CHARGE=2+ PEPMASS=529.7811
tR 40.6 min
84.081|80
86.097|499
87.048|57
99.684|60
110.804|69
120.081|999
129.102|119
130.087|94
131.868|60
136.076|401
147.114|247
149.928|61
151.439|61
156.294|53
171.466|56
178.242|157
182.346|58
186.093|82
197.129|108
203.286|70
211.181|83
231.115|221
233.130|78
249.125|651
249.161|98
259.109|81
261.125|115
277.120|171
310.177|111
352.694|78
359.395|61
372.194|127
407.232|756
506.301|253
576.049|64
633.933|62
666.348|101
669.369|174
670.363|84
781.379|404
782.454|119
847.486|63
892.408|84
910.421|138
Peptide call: EFLYVPYK (very strong)
PTMs: none
Error: -0.7 ppm
Explained intensity: 68%
Measured neutral mass: 1057.548 Da
Order not fixed by the main ion series: E1-F2
Fragment annotation: 84.08 -> K-NH3 immonium, 86.10 -> L/I immonium, 120.08 -> F immonium, 129.10 -> y1-H2O, 130.09 -> y1-NH3, 136.08 -> Y immonium, 147.11 -> y1, 197.13 -> internal-VP, 233.13 -> internal-PY-CO, 249.13 -> a2, 259.11 -> b2-H2O, 261.13 -> internal-PY, 277.12 -> b2, 310.18 -> y2, 372.19 -> b3-H2O, 407.23 -> y3, 506.30 -> y4, 669.37 -> y5, 782.45 -> y6

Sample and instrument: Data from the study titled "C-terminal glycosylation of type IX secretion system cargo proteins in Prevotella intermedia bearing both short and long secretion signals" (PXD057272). Taxonomy: Prevotella intermedia ATCC 25611 = DSM 20706. Sample conditions: strain: ATCC 25611; medium: brain-heart infusion and tryptic soy broth with hemin, vitamin K and cysteine; time: 24 h growth. Proteins were cut into peptides with trypsin. MS/MS acquired on Orbitrap Fusion Lumos.